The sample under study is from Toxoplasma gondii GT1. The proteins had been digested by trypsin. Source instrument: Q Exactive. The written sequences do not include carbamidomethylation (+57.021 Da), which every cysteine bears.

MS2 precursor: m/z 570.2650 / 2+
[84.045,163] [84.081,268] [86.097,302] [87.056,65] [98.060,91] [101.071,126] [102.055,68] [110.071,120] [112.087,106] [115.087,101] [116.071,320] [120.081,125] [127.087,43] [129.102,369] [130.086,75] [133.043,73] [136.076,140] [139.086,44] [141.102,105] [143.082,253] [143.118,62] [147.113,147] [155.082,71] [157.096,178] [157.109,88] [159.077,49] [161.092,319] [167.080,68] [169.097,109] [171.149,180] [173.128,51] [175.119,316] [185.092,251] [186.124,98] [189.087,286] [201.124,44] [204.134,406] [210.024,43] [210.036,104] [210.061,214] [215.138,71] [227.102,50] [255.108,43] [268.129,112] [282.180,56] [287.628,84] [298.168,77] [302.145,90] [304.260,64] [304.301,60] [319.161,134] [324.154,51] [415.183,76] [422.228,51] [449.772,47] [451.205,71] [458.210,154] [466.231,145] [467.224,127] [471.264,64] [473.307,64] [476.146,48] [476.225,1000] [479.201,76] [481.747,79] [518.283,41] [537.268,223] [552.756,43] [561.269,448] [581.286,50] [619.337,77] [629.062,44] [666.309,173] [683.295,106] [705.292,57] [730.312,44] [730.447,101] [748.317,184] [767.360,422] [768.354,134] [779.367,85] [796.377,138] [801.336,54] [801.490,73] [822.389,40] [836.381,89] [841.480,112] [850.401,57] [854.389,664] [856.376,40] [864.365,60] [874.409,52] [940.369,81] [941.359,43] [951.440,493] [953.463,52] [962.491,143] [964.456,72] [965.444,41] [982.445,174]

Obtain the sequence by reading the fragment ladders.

Neutral precursor mass: 1138.515 Da, from m/z 570.2650 at charge 2+.

y ladder, starting at 19.018 for water plus a proton, read from the C-terminus:
y1 147.113: +128.095 = K
y2 204.134: +57.021 = G
y3 319.161: +115.027 = D
y4 466.231: +147.070 = F
y5 537.268: +71.037 = A
y6 666.309: +129.041 = E
y7 767.360: +101.051 = T
y8 854.389: +87.029 = S
y9 951.440: +97.051 = P
From the final y ion to the whole peptide (MH+): 188.08 = a gap that may be S + T (this step gives no order)

The steps fix (188.08 Da)PSTEAFDGK, where a mass stands for residues that they leave open.

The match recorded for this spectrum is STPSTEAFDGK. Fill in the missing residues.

188.08: ST, 188.080 by calculation
Its calculated mass is 1138.514 Da, and the precursor gives 1138.515.

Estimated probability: 0.99
Fragment annotation:
147.113  y1
204.134  y2
319.161  y3
466.231  y4
537.268  y5
666.309  y6
767.360  y7
854.389  y8
951.440  y9
476.225  y9²⁺
189.087  b2
129.102  y1-H2O
130.086  y1-NH3
186.124  y2-H2O
836.381  y8-H2O
467.224  y9-H2O²⁺
268.129  b3-H2O
161.092  a2
415.183  int PSTE
84.045  E-H2O immonium
84.081  K-NH3 immonium
102.055  E immonium
120.081  F immonium
Probably co-isolated: RWIYCANR (2+), giving y1 175.119, b4 619.337, y5 683.295, b5 779.367, y6 796.377, b6 850.401